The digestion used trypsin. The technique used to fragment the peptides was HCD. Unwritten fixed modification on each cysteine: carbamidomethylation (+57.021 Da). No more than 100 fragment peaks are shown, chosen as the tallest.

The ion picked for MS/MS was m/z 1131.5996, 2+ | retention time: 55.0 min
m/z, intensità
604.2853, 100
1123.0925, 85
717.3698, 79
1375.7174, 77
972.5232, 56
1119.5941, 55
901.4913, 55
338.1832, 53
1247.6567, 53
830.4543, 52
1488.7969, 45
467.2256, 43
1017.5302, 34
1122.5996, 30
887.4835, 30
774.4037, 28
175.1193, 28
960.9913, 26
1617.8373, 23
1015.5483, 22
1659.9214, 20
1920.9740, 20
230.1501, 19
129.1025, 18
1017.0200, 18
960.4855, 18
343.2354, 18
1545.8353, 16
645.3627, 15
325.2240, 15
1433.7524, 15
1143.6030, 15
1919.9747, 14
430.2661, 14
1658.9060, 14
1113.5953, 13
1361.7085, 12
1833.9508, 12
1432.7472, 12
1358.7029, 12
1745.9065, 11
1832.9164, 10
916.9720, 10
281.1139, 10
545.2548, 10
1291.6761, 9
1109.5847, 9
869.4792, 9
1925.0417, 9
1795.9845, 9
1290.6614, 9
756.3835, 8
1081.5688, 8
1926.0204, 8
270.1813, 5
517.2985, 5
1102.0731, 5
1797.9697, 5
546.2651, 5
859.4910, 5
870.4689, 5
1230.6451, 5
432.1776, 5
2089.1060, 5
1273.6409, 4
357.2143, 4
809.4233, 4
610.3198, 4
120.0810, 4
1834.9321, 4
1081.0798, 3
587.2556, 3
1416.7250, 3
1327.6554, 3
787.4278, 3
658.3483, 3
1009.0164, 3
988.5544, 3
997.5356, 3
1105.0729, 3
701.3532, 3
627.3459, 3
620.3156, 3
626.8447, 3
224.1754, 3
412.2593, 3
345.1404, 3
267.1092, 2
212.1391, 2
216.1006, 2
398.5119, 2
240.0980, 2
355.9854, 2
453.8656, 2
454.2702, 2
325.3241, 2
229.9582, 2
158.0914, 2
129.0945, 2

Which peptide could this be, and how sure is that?
#1 TKLSSQEIQQFAALLHEYR | 99%

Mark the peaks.
| m/z | ion |
|---|---|
| 120.0810 | imm. F |
| 158.0914 | y1-NH3 |
| 175.1193 | y1 |
| 212.1391 | b2-H2O |
| 216.1006 | internal SQ |
| 230.1501 | b2 |
| 267.1092 | internal HE |
| 325.2240 | b3-H2O |
| 338.1832 | y2 |
| 343.2354 | b3 |
| 345.1404 | internal SQE |
| 412.2593 | b4-H2O |
| 430.2661 | b4 |
| 467.2256 | y3 |
| 517.2985 | b5 |
| 587.2556 | y4-NH3 |
| 604.2853 | y4 |
| 627.3459 | b6-H2O |
| 645.3627 | b6 |
| 717.3698 | y5 |
| 756.3835 | b7-H2O |
| 774.4037 | b7 |
| 809.4233 | y13++ |
| 830.4543 | y6 |
| 859.4910 | a8 |
| 869.4792 | b8-H2O |
| 870.4689 | b8-NH3 |
| 887.4835 | b8 |
| 901.4913 | y7 |
| 916.9720 | y15++ |
| 960.4855 | y16++ |
| 960.9913 | y16++ iso1 |
| 972.5232 | y8 |
| 997.5356 | b9-H2O |
| 1015.5483 | b9 |
| 1017.0200 | y17++ |
| 1017.5302 | y17++ iso1 |
| 1081.0798 | y18++ |
| 1119.5941 | y9 |
| 1122.5996 | precursor-H2O++ |
| 1123.0925 | precursor-NH3++ |
| 1143.6030 | b10 |
| 1247.6567 | y10 |
| 1273.6409 | b11-NH3 |
| 1290.6614 | b11 |
| 1358.7029 | y11-NH3 |
| 1361.7085 | b12 |
| 1375.7174 | y11 |
| 1432.7472 | b13 |
| 1433.7524 | b13 iso1 |
| 1488.7969 | y12 |
| 1545.8353 | b14 |
| 1617.8373 | y13 |
| 1658.9060 | b15 |
| 1659.9214 | b15 iso1 |
| 1745.9065 | y14 |
| 1795.9845 | b16 |
| 1832.9164 | y15 |
| 1919.9747 | y16 |
| 1920.9740 | y16 iso1 |

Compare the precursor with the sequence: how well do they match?
Against the calculated m/z of 1131.5975, the error is +1.9 ppm.

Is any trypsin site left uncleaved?
Missed sites: 1, after K2.